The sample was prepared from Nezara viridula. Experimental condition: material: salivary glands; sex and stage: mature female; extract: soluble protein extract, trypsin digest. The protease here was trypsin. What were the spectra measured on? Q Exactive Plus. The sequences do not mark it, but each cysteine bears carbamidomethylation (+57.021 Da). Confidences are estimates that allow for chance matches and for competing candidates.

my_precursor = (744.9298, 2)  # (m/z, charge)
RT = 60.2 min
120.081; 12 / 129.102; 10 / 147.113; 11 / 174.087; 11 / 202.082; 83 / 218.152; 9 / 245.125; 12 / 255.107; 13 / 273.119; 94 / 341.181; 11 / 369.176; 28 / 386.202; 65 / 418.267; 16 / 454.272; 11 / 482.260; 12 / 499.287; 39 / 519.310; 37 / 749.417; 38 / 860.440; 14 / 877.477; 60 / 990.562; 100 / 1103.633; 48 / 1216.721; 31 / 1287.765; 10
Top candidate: NSALLIQMVTSLAK, probability 0.99
Formula: C65H117N17O20S | Monoisotopic mass: 1487.8382 Da | Explained intensity: 96% | Protein match: MYND-type domain-containing protein (NEZAVI_LOCUS12038, A0A9P0HKM2) | Protein positions: 274-287 | Organism: Nezara viridula | Neutral mass: 1487.845 Da
Interpreted peaks: 129.102 -> y1-H2O+ | 147.113 -> y1+ | 174.087 -> a2+ | 202.082 -> b2+ | 218.152 -> y2+ | 245.125 -> a3+ | 255.107 -> b3-H2O+ | 273.119 -> b3+ | 369.176 -> b4-NH3+ | 386.202 -> b4+ | 418.267 -> y4+ | 482.260 -> b5-NH3+ | 499.287 -> b5+ | 519.310 -> y5+ | 749.417 -> y7+ | 860.440 -> y8-NH3+ | 877.477 -> y8+ | 990.562 -> y9+ | 1103.633 -> y10+ | 1216.721 -> y11+ | 1287.765 -> y12+